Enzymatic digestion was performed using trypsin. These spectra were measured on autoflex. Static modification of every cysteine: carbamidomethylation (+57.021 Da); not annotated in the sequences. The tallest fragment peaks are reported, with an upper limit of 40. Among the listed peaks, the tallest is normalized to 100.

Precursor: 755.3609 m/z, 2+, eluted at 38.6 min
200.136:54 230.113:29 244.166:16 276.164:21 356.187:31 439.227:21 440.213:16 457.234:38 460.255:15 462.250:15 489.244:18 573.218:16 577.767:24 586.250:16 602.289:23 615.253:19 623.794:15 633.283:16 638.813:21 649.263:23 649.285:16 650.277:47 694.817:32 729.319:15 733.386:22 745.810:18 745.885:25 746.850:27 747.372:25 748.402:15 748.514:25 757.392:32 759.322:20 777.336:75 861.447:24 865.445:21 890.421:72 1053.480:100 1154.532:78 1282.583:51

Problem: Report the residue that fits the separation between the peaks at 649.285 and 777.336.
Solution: The gap equals 128.051 and corresponds to glutamine (Q), which has a residue mass of 128.059.

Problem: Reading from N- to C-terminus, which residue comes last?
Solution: Arginine, i.e. R.

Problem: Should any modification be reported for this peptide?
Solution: No.

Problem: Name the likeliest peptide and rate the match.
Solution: NLQTYLQEEDTR
Match confidence: high

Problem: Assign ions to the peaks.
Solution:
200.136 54 a2
230.113 29 internal-QT
244.166 16 unknown
276.164 21 y2
356.187 31 b3
439.227 21 b4-H2O
440.213 16 b4-NH3
457.234 38 b4
460.255 15 unknown
462.250 15 unknown
489.244 18 unknown
573.218 16 unknown
577.767 24 y9++
586.250 16 unknown
602.289 23 b5-H2O
615.253 19 unknown
623.794 15 unknown
633.283 16 y10-NH3++
638.813 21 unknown
649.263 23 unknown
649.285 16 y5
650.277 47 unknown
694.817 32 unknown
729.319 15 unknown
733.386 22 b6
745.810 18 unknown
745.885 25 unknown
746.850 27 p-NH3++
747.372 25 unknown
748.402 15 unknown
748.514 25 unknown
757.392 32 unknown
759.322 20 y6-H2O
777.336 75 y6
861.447 24 b7
865.445 21 unknown
890.421 72 y7
1053.480 100 y8
1154.532 78 y9
1282.583 51 y10

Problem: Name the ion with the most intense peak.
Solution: The signal at m/z 1053.480 corresponds to y8, namely the last 8 residues (YLQEEDTR), charge 1+.

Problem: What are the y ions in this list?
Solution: y2, y5, y6, y7, y8, y9 and y10.